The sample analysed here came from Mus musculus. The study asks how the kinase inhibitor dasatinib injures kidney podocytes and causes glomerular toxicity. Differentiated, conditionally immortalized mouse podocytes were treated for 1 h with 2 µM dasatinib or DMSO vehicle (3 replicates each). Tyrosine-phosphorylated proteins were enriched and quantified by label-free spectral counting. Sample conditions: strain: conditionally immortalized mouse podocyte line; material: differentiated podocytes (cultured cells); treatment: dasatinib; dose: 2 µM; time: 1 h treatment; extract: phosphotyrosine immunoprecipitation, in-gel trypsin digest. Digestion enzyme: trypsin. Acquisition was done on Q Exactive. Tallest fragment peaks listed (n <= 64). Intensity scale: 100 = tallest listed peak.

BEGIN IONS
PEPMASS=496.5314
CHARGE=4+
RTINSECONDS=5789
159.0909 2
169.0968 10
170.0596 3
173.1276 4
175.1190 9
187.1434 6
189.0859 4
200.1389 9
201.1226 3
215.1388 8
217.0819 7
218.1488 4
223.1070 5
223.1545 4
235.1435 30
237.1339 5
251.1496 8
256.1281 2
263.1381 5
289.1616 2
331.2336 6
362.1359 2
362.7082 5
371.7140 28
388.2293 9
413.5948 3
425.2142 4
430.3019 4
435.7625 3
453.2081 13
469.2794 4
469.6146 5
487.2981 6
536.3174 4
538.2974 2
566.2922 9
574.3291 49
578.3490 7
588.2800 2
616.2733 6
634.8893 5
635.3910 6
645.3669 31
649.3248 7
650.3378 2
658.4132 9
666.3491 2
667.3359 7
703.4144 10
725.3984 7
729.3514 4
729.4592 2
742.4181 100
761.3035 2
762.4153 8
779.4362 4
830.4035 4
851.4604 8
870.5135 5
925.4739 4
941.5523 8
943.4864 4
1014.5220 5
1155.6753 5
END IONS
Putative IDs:
- VYSEVHLTLAKPASVVNR (prob. 99%)
PTMs: none
Elemental formula: C89H147N25O26
Calculated monoisotopic mass: 1982.0949 Da
Error: +0.8 ppm
Precursor neutral mass: 1982.096 Da
Residues the ladder does not order: V1-Y2, S3-V5, T8-L9
Identified fragments:
| m/z | ion |
|---|---|
| 175.1190 | y1 |
| 289.1616 | y2 |
| 388.2293 | y3 |
| 487.2981 | y4 |
| 574.3291 | y5 |
| 645.3669 | y6 |
| 742.4181 | y7 |
| 371.7140 | y7^2+ |
| 870.5135 | y8 |
| 435.7625 | y8^2+ |
| 941.5523 | y9 |
| 1155.6753 | y11 |
| 578.3490 | y11^2+ |
| 634.8893 | y12^2+ |
| 703.4144 | y13^2+ |
| 469.2794 | y13^3+ |
| 263.1381 | b2 |
| 725.3984 | y7-17 |
| 362.7082 | y7-18^2+ |
| 235.1435 | a2 |
| 169.0968 | int. PA |
| 187.1434 | int. LT-28 |
| 189.0859 | int. SE-28 |
| 200.1389 | int. AK |
| 215.1388 | int. LT |
| 217.0819 | int. SE |
| 223.1545 | int. HL-28 |
| 237.1339 | int. VH |
| 251.1496 | int. HL |
| 256.1281 | int. PAS |
| 453.2081 | int. SEVH |
| 469.6146 | y13^3+ isotope |
| 635.3910 | y12^2+ isotope |